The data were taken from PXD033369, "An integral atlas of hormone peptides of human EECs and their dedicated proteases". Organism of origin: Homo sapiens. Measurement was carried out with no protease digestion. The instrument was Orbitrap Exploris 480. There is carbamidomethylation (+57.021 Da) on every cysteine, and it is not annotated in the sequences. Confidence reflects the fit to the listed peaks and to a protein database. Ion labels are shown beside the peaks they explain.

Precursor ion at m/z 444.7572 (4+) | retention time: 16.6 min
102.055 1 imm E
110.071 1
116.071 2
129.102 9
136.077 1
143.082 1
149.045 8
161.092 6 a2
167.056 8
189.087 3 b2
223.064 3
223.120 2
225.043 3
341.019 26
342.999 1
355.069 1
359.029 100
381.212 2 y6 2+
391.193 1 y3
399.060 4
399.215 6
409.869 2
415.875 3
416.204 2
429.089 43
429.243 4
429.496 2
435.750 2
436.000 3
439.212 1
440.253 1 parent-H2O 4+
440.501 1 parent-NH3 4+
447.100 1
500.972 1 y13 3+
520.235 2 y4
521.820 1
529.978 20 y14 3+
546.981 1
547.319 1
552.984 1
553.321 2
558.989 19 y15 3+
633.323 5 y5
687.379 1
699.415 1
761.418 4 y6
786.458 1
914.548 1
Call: TSSSRAVVVKKIETRD
Est. probability: 90%
Chemical formula: C74H134N24O26; Calculated monoisotopic mass: 1774.9901 Da; From protein: Keratin, type II cytoskeletal 8 (KRT8, P05787); Neutral mass: 1775.000 Da; Order not shown by the fragments: S4-K10, T14-D16